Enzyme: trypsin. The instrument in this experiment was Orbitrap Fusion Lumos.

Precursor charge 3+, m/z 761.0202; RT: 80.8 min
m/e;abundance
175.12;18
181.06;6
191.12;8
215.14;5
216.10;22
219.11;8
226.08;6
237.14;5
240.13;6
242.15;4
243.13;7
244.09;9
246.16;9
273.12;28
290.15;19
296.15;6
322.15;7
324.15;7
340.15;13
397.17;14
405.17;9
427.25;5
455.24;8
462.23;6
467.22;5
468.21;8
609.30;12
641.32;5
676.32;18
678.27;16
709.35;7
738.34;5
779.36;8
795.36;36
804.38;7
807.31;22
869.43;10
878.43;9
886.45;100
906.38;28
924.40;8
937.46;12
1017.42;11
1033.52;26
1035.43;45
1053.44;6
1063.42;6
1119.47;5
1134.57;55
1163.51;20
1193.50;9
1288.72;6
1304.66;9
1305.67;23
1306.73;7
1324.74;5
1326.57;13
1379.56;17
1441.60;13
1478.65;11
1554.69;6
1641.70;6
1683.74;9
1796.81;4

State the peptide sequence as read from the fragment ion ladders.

The 3+ precursor at m/z 761.0202 corresponds to a neutral mass of 2280.039 Da.

y series from the C-terminal end, starting value H2O + H+ (19.018):
y1 175.12: +156.10 = R
y2 290.15: +115.03 = D
y3 405.17: +115.02 = D
y 678.27: +273.10 = a gap, perhaps C(+57.02) + L/I, or S + W
y 807.31: +129.04 = E
y 906.38: +99.07 = V
y 1035.43: +129.05 = E
y 1163.51: +128.08 = K
y 1326.57: +163.06 = Y
y 1441.60: +115.03 = D
y 1554.69: +113.09 = L/I
y 1683.74: +129.05 = E
y 1796.81: +113.07 = L/I
What is left from the last y ion to MH+: 484.24 = an unread stretch

What the steps support is [484.24]LELDYKEVE[273.10]DDR; they leave the rest open. L = Leu or Ile.

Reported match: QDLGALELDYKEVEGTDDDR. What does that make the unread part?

The gap of 484.24 is QDLGA, calculated 484.228.
The gap of 273.10 is GTD, calculated 273.096.
The peptide's calculated mass is 2280.039 Da.

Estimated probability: 0.99
Fragment annotation:
y1: 175.12
int. LE-CO: 215.14
a2: 216.10
b2-H2O: 226.08
int. LGA: 242.15
int. LE: 243.13
b2: 244.09
y2-NH3: 273.12
y2: 290.15
b3-NH3: 340.15
b4-NH3: 397.17
y3: 405.17
b5-H2O: 467.22
b5-NH3: 468.21
y6: 678.27
b7-H2O: 709.35
y7: 807.31
y8: 906.38
b9-H2O: 937.46
y9-H2O: 1017.42
y9: 1035.43
y10: 1163.51
y11: 1326.57
y12: 1441.60
y13: 1554.69
y14: 1683.74
y15: 1796.81